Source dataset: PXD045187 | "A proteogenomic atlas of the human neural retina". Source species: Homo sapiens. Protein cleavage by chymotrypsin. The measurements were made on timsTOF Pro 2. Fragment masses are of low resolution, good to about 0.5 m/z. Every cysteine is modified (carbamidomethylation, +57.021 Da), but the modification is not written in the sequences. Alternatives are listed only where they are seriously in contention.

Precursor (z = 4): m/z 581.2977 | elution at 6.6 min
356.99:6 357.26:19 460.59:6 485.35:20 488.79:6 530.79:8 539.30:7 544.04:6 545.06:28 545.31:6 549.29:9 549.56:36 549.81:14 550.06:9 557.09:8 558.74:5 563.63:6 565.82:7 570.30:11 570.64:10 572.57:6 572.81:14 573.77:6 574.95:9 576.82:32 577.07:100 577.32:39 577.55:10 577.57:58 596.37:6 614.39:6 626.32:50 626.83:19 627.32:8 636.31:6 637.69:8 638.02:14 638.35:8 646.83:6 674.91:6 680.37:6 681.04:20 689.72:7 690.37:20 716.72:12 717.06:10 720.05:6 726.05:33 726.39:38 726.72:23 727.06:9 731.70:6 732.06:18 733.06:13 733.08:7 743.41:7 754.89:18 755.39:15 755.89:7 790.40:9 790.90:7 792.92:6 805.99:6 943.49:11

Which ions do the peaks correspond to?
577.07 precursor-H2O++++ | 626.32 y10++ | 726.05 b18+++ | 690.37 y11++ | 485.35 b4 | 357.26 b3 | 754.89 y12++ | 638.02 b16+++ | 943.49 b8 | 570.64 y14+++ | 790.40 y13++ | 743.41 b6 | 596.37 b5-H2O | 614.39 b5

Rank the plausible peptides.
RTVKEEAEKPEREAKEQHQ, 99%

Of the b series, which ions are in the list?
b3, b4, b5, b6, b8, b16 and b18.